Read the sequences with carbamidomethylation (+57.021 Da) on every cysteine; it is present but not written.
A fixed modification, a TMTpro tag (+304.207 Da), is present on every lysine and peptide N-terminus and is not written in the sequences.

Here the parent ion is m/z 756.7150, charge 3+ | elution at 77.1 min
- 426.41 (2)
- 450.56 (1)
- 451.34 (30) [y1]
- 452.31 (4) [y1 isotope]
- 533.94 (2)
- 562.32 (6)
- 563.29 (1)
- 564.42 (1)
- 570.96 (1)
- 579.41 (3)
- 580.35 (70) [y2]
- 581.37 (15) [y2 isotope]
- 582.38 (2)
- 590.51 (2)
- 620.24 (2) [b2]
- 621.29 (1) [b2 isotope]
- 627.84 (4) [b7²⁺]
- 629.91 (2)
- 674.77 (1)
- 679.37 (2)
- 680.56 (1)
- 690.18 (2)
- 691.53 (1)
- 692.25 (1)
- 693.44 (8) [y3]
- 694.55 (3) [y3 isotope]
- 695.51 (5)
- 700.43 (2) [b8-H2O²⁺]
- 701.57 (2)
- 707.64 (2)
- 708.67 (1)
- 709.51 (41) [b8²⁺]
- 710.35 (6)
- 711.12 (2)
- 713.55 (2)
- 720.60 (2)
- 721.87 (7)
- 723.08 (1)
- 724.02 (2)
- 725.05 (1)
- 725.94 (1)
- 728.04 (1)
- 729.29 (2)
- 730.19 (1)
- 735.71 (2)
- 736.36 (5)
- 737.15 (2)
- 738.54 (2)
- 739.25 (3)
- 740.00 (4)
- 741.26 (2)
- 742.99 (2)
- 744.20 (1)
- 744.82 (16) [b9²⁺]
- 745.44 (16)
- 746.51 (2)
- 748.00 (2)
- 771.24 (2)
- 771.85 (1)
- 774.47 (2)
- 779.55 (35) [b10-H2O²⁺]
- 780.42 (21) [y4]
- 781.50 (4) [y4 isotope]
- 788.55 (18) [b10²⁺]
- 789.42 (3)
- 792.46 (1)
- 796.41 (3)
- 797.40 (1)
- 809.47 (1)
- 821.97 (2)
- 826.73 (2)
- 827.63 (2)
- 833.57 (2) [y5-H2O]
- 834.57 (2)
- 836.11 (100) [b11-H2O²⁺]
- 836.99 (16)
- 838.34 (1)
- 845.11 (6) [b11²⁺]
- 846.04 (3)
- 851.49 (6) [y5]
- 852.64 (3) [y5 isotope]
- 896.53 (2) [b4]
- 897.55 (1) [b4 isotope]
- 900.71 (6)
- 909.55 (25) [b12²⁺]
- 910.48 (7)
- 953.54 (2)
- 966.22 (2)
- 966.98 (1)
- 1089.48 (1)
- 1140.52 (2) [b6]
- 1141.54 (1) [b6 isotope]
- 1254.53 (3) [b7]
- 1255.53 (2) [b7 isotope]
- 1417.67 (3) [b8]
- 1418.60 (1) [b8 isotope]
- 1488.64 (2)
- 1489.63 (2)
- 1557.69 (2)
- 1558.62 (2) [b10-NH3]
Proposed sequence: WEEFDENYASLEK (99%)
PTMs: only the fixed ones
Elemental formula: C91[13C]14H152N18[15N]4O33
Bonds covered: 9 of 12
From protein: Nesprin-2 (SYNE2, Q8WXH0)
Residues: 4840-4852
Precursor neutral mass: 2267.123 Da
Stretches of unproven order: W1-E2, E3-F4, D5-E6

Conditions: The analysed material came from Homo sapiens. Experimental condition: material: retina (macular punch inferior to fovea); mixed in multiplex: post-mortem interval 12 h and 18 h, 7 donors; fraction: high pH fraction 22% acetonitrile. Protease used: trypsin. MS instrument: Orbitrap Eclipse | fragmentation: CID. The fragment scans are low resolution (about ±0.5 m/z).